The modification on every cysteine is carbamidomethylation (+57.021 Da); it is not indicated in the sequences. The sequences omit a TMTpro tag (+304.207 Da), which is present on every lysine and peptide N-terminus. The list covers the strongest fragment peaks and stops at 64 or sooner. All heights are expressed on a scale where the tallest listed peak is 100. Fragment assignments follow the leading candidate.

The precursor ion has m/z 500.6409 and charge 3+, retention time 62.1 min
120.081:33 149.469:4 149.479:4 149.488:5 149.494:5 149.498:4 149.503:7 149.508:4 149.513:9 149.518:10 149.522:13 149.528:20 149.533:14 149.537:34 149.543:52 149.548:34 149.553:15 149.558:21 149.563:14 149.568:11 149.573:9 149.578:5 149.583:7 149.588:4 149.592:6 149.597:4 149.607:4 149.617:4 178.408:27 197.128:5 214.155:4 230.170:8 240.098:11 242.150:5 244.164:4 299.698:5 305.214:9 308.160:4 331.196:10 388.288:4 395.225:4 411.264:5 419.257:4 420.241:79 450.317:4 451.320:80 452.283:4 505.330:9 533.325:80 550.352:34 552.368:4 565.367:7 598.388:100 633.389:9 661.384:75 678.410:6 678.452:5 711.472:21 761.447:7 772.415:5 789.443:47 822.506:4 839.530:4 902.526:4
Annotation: 120.081 [imm(F)], 214.155 [int(LQ-28)], 242.150 [int(LQ)], 299.698 [y2^2], 305.214 [tag ion], 420.241 [b1], 451.320 [y1], 505.330 [a2], 533.325 [b2], 598.388 [y2], 633.389 [a3], 661.384 [b3], 711.472 [y3], 761.447 [a4], 772.415 [b4-17], 789.443 [b4], 822.506 [y4-17], 839.530 [y4], 902.526 [b5]
Candidate: DLQQLFK [0.99]
Modified residues: only the fixed ones | Elemental formula: C57[13C]14H116N12[15N]4O18 | Calculated mass: 1498.9005 Da | Precursor error: +0.3 ppm | Share of listed intensity explained: 55% | Cleavages seen: 6 of 6 | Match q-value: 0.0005 | Organism: Homo sapiens | Observed mass: 1498.901 Da

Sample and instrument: Derived from Homo sapiens. The proteins had been digested by trypsin. Spectra were recorded on Orbitrap Fusion Lumos using HCD fragmentation.